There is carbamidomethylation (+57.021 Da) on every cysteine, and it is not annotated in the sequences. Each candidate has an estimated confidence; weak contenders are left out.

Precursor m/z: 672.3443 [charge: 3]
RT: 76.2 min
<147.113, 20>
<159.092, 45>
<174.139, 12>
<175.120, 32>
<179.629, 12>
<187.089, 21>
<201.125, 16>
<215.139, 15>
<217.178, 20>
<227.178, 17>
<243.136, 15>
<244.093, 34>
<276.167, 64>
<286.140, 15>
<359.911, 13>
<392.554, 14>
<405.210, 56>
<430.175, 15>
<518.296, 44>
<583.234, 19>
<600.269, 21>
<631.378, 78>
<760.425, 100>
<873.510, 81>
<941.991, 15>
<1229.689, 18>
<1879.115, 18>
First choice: DGLNEAWQDLLELIETR
Assignment confidence: confident
Modifications: none
Error: +5.1 ppm
Intensity explained: 82%
Cleavages seen: 10 of 16
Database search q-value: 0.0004
Precursor neutral mass: 2014.011 Da
Order not shown by the fragments: D1-L3, N4-A6, Q8-L10
Peak annotations: 175.120 y1; 276.167 y2; 405.210 y3; 518.296 y4; 631.378 y5; 760.425 y6; 873.510 y7; 1229.689 y10; 286.140 b3; 600.269 b6; 941.991 y16-NH3(2+); 583.234 b6-NH3; 215.139 LE-CO internal; 227.178 LL internal; 243.136 LE internal; 244.093 NE internal; 430.175 WQD internal; 159.092 imm(W)

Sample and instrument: Proteolytic enzyme: trypsin. Acquisition instrument: Q Exactive HF.